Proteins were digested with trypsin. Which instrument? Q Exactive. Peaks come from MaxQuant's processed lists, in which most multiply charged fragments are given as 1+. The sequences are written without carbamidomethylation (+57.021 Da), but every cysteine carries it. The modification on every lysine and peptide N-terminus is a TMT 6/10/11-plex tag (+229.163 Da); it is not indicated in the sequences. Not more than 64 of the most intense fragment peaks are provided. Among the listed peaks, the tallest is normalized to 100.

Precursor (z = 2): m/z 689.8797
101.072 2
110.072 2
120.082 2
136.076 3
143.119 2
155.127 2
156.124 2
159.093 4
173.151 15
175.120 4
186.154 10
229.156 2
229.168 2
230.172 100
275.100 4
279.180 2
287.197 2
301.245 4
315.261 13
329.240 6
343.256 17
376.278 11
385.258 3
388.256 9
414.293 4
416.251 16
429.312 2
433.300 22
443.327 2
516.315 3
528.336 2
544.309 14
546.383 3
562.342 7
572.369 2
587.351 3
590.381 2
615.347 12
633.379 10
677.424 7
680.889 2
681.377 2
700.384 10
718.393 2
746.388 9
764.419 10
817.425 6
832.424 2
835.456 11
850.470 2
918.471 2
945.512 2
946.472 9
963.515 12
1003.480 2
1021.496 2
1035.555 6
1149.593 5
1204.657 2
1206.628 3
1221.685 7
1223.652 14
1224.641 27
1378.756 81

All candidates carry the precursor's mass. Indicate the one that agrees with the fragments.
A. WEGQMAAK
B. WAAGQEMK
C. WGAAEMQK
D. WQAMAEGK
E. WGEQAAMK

D, peptide WQAMAEGK. The number of matched b and y ions is 4 for A, 6 for B, 8 for C, 14 for D and 4 for E.

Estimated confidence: near certain, 99%
Labelled peaks:
y1 +K	376.28
y2 +G	433.30
y3 +E	562.34
y4 +A	633.38
y5 +M	764.42
y6 +A	835.46
y7 +Q	963.52
b1 +W	416.25
b2 +Q	544.31
b3 +A	615.35
b4 +M	746.39
b5 +A	817.43
b6 +E	946.47
b7 +G	1003.48
y7-H2O	945.51
a1	388.26
a2	516.32
a3	587.35
a4	718.39
a6	918.47
p-NH3++	681.38
p	1378.76
imm(Q)	101.07
imm(W)	159.09
tag ion	230.17